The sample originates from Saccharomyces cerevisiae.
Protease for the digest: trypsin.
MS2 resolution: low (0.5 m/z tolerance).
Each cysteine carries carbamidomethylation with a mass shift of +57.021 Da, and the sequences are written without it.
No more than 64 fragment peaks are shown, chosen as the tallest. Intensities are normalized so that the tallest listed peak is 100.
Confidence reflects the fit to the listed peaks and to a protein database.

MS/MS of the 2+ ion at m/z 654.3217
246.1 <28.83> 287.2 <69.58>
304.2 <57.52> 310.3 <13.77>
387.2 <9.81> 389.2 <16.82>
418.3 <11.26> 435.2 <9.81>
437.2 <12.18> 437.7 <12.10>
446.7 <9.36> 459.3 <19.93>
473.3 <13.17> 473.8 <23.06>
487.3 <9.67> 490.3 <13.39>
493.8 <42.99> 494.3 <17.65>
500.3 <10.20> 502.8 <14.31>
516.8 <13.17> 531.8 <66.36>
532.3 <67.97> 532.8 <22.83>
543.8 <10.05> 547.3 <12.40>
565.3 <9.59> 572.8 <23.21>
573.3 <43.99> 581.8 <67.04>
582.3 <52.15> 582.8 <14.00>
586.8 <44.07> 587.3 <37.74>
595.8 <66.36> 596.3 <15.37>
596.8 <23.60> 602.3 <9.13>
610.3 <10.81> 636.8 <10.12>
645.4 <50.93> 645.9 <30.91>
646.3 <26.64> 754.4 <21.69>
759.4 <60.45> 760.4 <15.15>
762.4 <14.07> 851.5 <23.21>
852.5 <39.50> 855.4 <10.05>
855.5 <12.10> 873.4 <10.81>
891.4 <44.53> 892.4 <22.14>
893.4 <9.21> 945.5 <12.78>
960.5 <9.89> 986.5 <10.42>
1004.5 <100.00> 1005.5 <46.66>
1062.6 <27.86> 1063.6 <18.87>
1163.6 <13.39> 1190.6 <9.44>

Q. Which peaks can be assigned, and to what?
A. y2 +WV at 304.2, y6 at 754.4, y7 +P at 851.5, y9 +PN at 1062.6, y9^2 at 531.8, y10 +T at 1163.6, y10^2 at 582.3, b3 +SGT at 246.1, b8 at 762.4, b9 +E at 891.4, b10 +L at 1004.5, b11 +W at 1190.6, b11^2 at 595.8, b9-H2O at 873.4, b10-H2O at 986.5, parent-H2O^2 at 645.4, b9+i at 892.4, b10+i at 1005.5, y9+i at 1063.6

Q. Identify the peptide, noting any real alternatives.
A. SGTPNPHAELWV
Chance of being right: 99%

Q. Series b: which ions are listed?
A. b3, b8, b9, b10 and b11.